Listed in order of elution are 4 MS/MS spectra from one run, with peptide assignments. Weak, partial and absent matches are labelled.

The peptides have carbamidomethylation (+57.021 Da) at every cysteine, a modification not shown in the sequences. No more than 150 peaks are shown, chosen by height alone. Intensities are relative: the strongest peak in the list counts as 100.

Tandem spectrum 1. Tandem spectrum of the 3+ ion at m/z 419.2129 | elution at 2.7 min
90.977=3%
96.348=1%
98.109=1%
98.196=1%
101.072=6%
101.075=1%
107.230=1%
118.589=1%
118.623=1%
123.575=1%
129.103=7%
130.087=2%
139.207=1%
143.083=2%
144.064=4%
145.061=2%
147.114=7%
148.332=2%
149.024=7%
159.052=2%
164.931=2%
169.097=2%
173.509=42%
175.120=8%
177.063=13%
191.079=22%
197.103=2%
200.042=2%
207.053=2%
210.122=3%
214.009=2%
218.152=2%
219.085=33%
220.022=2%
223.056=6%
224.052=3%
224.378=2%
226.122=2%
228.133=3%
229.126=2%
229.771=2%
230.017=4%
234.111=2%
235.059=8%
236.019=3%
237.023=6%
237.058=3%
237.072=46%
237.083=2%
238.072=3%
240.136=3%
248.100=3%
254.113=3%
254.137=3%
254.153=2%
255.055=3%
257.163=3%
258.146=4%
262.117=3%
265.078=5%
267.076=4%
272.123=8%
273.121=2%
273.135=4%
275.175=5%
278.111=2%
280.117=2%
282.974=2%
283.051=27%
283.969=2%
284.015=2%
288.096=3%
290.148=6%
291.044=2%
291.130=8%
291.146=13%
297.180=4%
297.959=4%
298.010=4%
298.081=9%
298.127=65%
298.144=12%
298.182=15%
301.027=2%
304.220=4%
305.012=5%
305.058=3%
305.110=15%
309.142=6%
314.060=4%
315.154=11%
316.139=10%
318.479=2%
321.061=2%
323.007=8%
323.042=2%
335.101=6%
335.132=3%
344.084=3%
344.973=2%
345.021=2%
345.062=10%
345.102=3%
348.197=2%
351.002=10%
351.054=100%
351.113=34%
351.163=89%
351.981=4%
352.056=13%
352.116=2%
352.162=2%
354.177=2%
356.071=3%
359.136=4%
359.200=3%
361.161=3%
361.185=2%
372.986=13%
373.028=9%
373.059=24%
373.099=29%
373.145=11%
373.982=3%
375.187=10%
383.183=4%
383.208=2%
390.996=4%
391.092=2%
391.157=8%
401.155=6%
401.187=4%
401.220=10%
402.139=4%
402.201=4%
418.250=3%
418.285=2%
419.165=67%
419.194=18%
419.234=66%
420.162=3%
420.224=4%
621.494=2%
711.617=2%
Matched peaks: no assignments
ID: unidentified
Observed mass: 1254.617 Da

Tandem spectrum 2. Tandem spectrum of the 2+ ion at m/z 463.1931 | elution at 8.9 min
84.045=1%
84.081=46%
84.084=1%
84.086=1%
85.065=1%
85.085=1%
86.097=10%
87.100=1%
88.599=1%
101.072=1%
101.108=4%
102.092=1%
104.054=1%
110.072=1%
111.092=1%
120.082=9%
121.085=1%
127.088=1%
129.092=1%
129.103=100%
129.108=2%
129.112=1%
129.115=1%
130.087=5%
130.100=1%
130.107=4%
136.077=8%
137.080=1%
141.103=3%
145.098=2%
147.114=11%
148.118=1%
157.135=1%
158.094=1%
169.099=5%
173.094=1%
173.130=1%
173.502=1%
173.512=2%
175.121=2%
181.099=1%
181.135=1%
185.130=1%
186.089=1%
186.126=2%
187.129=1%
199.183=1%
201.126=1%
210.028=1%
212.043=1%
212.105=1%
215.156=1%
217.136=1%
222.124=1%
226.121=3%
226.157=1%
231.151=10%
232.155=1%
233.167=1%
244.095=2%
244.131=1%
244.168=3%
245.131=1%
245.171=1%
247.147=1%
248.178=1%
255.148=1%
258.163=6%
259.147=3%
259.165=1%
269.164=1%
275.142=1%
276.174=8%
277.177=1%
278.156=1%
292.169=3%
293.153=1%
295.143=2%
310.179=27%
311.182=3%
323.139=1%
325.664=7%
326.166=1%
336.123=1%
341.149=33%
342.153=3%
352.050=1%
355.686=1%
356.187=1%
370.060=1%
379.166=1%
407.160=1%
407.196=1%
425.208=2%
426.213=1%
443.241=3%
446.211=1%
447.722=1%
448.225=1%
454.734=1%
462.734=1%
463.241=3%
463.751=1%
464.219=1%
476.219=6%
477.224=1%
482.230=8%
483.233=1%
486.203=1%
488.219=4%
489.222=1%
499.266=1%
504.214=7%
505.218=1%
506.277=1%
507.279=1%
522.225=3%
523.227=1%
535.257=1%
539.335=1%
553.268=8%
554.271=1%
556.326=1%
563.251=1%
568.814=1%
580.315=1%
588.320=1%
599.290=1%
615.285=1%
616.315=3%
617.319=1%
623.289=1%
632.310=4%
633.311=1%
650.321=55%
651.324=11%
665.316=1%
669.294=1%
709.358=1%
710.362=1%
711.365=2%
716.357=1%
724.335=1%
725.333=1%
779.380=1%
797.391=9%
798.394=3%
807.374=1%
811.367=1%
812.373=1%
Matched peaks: no assignments
ID: no confident match
Observed mass: 924.372 Da

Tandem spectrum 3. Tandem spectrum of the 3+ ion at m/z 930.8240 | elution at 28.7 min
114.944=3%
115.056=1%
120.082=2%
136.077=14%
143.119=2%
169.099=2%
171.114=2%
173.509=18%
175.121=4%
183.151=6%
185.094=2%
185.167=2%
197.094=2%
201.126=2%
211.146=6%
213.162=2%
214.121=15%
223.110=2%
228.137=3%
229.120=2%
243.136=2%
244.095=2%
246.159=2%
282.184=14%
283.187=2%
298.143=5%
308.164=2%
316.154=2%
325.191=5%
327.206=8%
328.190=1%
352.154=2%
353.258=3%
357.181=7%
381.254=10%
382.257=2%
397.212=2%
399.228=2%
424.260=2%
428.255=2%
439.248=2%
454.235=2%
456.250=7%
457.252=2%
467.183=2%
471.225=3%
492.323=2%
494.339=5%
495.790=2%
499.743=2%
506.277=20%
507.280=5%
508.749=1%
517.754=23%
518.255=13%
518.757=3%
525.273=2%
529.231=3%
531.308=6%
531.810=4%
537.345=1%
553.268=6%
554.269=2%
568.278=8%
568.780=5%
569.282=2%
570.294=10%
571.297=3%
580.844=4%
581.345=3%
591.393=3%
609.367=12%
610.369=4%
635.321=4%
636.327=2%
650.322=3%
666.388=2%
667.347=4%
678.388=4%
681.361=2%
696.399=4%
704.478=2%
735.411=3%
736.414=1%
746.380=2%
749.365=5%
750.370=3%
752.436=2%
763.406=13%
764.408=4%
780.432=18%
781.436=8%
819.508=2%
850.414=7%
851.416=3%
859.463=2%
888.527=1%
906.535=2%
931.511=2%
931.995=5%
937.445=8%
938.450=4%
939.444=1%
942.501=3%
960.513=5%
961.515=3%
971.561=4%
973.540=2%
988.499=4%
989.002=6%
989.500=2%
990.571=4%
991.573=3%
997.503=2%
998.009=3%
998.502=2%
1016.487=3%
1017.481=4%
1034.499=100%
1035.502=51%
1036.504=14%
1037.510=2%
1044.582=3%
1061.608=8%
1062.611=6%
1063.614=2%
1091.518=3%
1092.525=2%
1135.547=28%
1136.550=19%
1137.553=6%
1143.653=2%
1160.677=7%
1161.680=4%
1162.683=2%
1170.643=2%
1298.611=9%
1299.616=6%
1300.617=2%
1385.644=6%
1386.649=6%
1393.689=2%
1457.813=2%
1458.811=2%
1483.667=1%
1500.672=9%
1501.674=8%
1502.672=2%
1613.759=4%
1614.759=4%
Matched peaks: no assignments
ID: unidentified
Observed mass: 2789.450 Da

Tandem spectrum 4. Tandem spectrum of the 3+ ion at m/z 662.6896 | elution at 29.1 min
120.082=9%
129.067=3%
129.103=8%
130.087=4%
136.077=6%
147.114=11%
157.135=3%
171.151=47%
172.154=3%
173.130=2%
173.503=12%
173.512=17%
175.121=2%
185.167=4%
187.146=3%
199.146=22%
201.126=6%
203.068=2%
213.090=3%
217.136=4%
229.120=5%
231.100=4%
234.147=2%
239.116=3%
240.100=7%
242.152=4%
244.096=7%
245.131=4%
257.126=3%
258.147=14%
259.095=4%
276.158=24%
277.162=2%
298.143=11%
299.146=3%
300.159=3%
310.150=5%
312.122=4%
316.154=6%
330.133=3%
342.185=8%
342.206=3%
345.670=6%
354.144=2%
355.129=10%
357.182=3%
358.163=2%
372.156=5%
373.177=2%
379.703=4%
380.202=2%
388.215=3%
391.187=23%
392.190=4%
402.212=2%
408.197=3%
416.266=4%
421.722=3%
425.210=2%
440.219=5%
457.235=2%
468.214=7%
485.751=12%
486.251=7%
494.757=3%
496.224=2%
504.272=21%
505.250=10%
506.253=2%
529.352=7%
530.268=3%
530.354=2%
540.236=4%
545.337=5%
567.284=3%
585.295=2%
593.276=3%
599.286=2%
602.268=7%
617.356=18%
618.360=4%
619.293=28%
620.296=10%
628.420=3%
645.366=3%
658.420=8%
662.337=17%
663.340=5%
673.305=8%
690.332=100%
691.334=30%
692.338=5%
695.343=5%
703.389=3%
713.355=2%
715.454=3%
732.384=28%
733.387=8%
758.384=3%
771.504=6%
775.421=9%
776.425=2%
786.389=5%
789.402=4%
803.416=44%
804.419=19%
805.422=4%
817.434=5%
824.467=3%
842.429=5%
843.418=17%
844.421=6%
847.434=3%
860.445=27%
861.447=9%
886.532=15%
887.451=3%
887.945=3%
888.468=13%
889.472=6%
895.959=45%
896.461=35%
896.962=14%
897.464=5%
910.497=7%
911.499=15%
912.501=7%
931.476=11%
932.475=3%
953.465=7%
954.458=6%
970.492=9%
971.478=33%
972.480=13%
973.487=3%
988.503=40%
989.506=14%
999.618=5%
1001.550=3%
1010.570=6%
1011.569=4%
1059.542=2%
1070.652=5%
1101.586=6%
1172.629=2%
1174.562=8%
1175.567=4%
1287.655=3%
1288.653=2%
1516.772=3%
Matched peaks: no assignments
ID: not identified
Observed mass: 1985.047 Da

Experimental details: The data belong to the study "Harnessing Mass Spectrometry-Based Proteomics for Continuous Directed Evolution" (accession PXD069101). Derived from Saccharomyces cerevisiae. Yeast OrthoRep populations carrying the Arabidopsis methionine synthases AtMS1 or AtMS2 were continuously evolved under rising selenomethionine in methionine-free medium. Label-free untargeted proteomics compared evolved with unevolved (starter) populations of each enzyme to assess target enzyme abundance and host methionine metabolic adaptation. Freeze-dried yeast cells lysed in SDS buffer with heat and sonication, SP3 trypsin digestion; nanoflow C18 reversed-phase LC (26 min gradient) on Orbitrap Fusion, DDA, label-free (MaxQuant LFQ). Recorded for this sample: method: nano C18 LC, Orbitrap Fusion DDA, label-free. Peptides were produced with trypsin as the protease. For these spectra the fragmentation method was HCD.